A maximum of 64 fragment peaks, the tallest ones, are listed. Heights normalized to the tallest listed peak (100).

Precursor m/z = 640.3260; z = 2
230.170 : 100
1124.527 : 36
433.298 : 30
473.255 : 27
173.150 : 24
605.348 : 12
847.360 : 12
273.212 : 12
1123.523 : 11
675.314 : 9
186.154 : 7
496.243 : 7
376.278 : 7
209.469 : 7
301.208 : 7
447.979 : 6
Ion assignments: 230.170 = tag ion | 273.212 = a1 | 301.208 = b1 | 376.278 = y1 | 433.298 = y2 | 473.255 = b3 | 605.348 = y4 | 675.314 = b5 | 847.360 = b7
Ranked matches: {"[TMT6plex]-AGDSDGDGK[TMT6plex]": "99%"}
Chemical formula: C46[13C]8H88N12[15N]2O21; Precursor error: -6.5 ppm; Matched intensity: 69%

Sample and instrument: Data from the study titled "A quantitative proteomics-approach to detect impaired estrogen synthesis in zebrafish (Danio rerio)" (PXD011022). Sample origin: Danio rerio. Sample conditions: material: testis; time: 21 days exposure. The peptides come from proteins digested with trypsin. The measurements were made on Q Exactive.